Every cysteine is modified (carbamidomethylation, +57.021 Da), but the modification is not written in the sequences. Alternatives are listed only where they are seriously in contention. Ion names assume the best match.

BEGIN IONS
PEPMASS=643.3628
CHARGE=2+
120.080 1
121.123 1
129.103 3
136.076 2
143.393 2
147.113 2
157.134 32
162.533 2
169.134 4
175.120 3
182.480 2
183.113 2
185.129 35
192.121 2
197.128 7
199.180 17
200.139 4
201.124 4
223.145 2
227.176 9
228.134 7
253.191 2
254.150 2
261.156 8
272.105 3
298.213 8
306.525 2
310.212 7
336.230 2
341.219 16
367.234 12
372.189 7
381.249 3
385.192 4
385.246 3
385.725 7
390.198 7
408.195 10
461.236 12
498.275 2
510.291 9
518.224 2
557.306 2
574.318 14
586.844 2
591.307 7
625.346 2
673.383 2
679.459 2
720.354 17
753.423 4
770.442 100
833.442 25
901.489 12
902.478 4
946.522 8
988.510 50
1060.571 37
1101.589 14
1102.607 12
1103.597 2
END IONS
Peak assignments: {"147.113": "y1 +K", "261.156": "y2 +N", "390.198": "y3 +E", "461.236": "y4 +A", "574.318": "y5 +L", "673.383": "y6 +V", "770.442": "y7 +P", "385.725": "y7^2+", "901.489": "y8 +M", "988.510": "y9 +S", "1101.589": "y10 +L", "185.129": "b2 +AL", "298.213": "b3 +L", "385.246": "b4 +S", "129.103": "y1-18", "372.189": "y3-18", "753.423": "y7-17", "367.234": "b4-18", "498.275": "b5-18", "157.134": "a2", "169.134": "int. PV-28", "183.113": "int. LS-18", "197.128": "int. PV", "199.180": "int. LL-28", "201.124": "int. LS", "227.176": "int. LL", "310.212": "int. PVL", "381.249": "int. PVLA", "510.291": "int. PVLAE"}
First choice: ALLSMPVLAENK
Reliability: very strong
Modified residues: none
Precursor error: -0.1 ppm
Intensity explained: 67%
Bonds covered: 10 of 11
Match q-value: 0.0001
Protein match: Translation initiation factor eIF2B subunit epsilon (LOC113508379, A0A7E5X1X5)
Measured neutral mass: 1284.711 Da
Order taken from the database: A1-L2

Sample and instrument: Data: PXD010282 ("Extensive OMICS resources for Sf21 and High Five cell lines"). The study covers Spodoptera frugiperda and Trichoplusia ni. The sample: strain: High Five; material: cells; extract: tryptic peptides, high pH reversed-phase prefractionated; method: MaxQuant Andromeda peak list, HCD FTMS. Proteins were proteolysed with trypsin. Fragment peaks have been charge-reduced to 1+ wherever their charge could be determined.